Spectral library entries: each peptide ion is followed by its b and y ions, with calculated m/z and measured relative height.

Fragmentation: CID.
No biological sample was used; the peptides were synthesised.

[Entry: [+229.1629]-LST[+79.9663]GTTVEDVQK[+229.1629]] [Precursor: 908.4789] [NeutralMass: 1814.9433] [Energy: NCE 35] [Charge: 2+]
              M/Z RelativeIntensity        assignment
=====================================================
          343.254               140                b1
          376.276               210                y1
          430.286                80                b2
          473.774                80             y6 2+
          504.334               120                y2
          524.298                20             y7 2+
          574.822                20             y8 2+
          603.403               620                y3
          611.300                80                b3
          668.322                40                b4
          718.430               200                y4
          737.355                20            y11 2+
          769.369                70                b5
          847.472               260                y5
          870.417                80                b6
          946.541               140                y6
          969.486                10                b7
         1047.588               260                y7
         1098.528               100                b8
         1148.636                70                y8
         1205.657              1000                y9
         1213.555               330                b9
         1312.624                60               b10
         1386.672                20               y10
         1440.682                70               b11
         1473.703                50               y11

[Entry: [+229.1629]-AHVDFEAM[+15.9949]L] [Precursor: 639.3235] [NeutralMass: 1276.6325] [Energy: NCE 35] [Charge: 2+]
              M/Z RelativeIntensity        assignment
=====================================================
          279.137                90                y2
          326.684                10             b4 2+
          350.174                50                y3
          400.219                20             b5 2+
          438.266                30                b2
          464.740               110             b6 2+
          500.258               740             b7 2+
          537.335                70                b3
          573.776              1000             b8 2+
          626.285                30                y5
          652.362                80                b4
          741.312                10                y6
          799.430                90                b5
          840.381                10                y7
          928.473               190                b6
          999.510               240                b7

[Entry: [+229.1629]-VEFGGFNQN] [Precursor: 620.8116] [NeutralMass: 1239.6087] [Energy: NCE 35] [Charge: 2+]
              M/Z RelativeIntensity        assignment
=====================================================
          261.119               102                y2
          329.239               122                b1
          375.162               224                y3
          458.281               429                b2
          522.231               102                y4
          579.252                41                y5
          605.350               674                b3
          636.274               143                y6
          662.371               184                b4
          719.393               327                b5
          783.342               265                y7
          866.461              1000                b6
          912.385               102                y8
          980.504               367                b7
         1108.562               245                b8

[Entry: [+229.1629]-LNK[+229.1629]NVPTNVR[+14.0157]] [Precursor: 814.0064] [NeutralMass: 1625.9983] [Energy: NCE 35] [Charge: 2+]
              M/Z RelativeIntensity        assignment
=====================================================
          288.203                20                y2
          343.254               120                b1
          402.246                30                y3
          457.297                70                b2
          503.294                20                y4
          514.337               300             b5 2+
          562.863                20             b6 2+
          585.861                70             y8 2+
          600.346               570                y5
          613.387               100             b7 2+
          642.883               150             y9 2+
          670.409              1000             b8 2+
          699.415               190                y6
          719.943               970             b9 2+
          928.598               410                b4
         1027.666               790                b5
         1124.719                20                b6
         1170.716                80                y8
         1225.767                50                b7
         1284.759               180                y9
         1339.810               100                b8
         1438.878               230                b9

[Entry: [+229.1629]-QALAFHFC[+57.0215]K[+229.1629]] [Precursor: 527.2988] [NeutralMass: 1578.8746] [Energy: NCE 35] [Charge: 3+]
              M/Z RelativeIntensity        assignment
=====================================================
          268.657                20             y2 2+
          342.191                50             y3 2+
          358.229                30                b1
          376.276               210                y1
          410.720               380             y4 2+
          429.266                50                b2
          449.261               530             b6 2+
          484.255                60             y5 2+
          519.773                20             y6 2+
          536.306               670                y2
          542.350                90                b3
          576.315                20             y7 2+
          602.810                50             b8 2+
          611.834               130             y8 2+
          613.387               410                b4
          683.375              1000                y3
          760.456               960                b5
          820.434                80                y4
          897.514                70                b6
          967.502                10                y5

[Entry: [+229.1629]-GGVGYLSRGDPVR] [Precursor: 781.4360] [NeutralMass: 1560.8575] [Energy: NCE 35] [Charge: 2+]
              M/Z RelativeIntensity        assignment
=====================================================
          371.240               540                y3
          543.289                10                y5
          596.320               130            b10 2+
          644.846                20            b11 2+
          663.366                20                b5
          694.380                30            b12 2+
         1019.584                20                b8
         1119.591                20               y10
         1191.632              1000               b10
         1387.753                30               b12

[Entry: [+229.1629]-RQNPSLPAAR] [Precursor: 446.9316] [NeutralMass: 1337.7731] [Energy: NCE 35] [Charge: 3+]
              M/Z RelativeIntensity        assignment
=====================================================
          175.119               200                y1
          193.639                40             b1 2+
          207.627                90             y4 2+
          246.156                20                y2
          257.669                70             b2 2+
          264.169                10             y5 2+
          314.690               260             b3 2+
          317.193                50                y3
          356.211                80             y7 2+
          363.216                50             b4 2+
          386.271                60                b1
          406.732               410             b5 2+
          414.246              1000                y4
          463.274               410             b6 2+
          511.801               240             b7 2+
          514.330                20                b2
          527.330               200                y5
          547.319               720             b8 2+
          582.838               520             b9 2+
          614.362               100                y6
          628.373                30                b3
          711.415               240                y7
          812.458                30                b5
          825.458                40                y8
          925.542                60                b6
          953.516                10                y9